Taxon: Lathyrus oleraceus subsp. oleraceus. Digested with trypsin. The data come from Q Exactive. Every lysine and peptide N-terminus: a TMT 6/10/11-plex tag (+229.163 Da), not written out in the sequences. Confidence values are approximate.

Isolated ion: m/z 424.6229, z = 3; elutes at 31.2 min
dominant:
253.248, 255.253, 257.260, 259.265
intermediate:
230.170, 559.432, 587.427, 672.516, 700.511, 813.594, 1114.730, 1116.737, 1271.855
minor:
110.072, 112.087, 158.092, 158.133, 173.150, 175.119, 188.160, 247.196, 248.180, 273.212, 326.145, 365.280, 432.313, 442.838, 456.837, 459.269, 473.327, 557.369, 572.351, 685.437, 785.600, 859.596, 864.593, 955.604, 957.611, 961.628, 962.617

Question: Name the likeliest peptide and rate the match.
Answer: KIIVQGR
Estimated confidence: near certain

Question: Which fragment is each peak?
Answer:
- 175.119: y1 +R
- 459.269: y4 +VQG
- 572.351: y5 +I
- 685.437: y6 +I
- 587.427: b1 +K
- 700.511: b2 +I
- 813.594: b3 +I
- 456.837: b4^2+ +V
- 158.092: y1-NH3
- 559.432: a1
- 672.516: a2
- 785.600: a3
- 1271.855: p
- 112.087: immonium R-NH3
- 230.170: cleaved tag

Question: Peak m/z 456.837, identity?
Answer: The ion at m/z 456.837 is b4^2+, corresponding to the first 4 residues (KIIV), charge 2+.

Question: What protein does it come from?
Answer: CBS domain-containing protein cbsx3 (KIW84_021576, A0A9D5B9J6, Pisum sativum), residues 118 to 124.